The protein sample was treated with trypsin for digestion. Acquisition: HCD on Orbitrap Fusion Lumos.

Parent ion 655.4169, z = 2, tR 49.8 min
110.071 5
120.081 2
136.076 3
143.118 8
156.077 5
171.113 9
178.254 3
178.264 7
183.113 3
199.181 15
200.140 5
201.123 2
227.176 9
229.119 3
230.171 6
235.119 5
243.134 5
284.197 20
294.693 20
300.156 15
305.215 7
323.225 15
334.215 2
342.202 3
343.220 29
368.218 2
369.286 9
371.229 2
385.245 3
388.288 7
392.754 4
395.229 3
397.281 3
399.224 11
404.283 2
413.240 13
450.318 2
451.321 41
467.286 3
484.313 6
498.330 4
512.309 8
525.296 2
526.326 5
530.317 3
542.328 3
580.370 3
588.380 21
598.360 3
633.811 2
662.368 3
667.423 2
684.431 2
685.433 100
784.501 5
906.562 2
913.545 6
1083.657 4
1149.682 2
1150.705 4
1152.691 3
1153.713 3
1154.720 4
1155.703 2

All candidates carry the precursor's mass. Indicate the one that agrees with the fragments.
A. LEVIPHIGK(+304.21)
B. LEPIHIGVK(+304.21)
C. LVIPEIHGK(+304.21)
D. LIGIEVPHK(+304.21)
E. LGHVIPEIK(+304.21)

Option D.

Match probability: 0.90
Peak annotations: 685.433 is y3+, 451.321 is y1+, 588.380 is y2+, 284.197 is b3+, 300.156 is internal GIE, 199.181 is a2+, 413.240 is internal IGIE, 399.224 is internal GIEV, 171.113 is internal IG, 369.286 is a4+, 227.176 is b2+, 143.118 is internal IG-CO, 305.215 is intact tag, 913.545 is y5+, 110.071 is Imm-H, 235.119 is internal PH, 784.501 is y4+, 243.134 is internal IE, 526.326 is b5+, 392.754 is y4++, 498.330 is a5+, 1083.657 is y7+, 397.281 is b4+, 342.202 is internal IEV, 229.119 is internal EV, 542.328 is y7++, 667.423 is y3-H2O+, 201.123 is internal EV-CO